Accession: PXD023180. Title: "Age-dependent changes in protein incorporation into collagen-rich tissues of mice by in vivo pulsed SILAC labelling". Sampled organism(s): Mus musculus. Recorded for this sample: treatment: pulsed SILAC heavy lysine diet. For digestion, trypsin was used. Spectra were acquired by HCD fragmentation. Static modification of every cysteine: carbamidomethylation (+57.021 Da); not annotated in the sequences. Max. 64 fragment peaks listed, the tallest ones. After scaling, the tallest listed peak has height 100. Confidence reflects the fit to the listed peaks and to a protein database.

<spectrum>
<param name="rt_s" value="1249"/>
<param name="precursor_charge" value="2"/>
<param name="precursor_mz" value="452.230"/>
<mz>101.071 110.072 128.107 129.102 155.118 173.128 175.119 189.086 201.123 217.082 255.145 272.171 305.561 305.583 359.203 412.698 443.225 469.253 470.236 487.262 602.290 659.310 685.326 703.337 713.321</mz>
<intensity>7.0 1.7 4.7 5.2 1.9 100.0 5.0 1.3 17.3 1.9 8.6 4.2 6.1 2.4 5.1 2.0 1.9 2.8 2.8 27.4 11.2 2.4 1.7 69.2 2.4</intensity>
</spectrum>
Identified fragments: y1 +R (175.12), y2 +P (272.17), y3 +S (359.20), y4 +Q (487.26), y5 +D (602.29), y6 +T (703.34), b2 +TV (201.12), y2-NH3 (255.15), y4-H2O (469.25), y4-NH3 (470.24), y6-H2O (685.33), a2 (173.13), prec-H2O++ (443.23), int. TD-CO (189.09), int. TD (217.08), imm Q (101.07)
Best candidate: TVTDQSPR, probability 0.99
Chemical formula: C36H62N12O15
Explained intensity: 90%
Bond coverage: 6 of 7
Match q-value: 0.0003
Protein's organism: Mus musculus
Precursor neutral mass: 902.445 Da
Termini: one end was not made by the enzyme
Residues the ladder does not order: T1-V2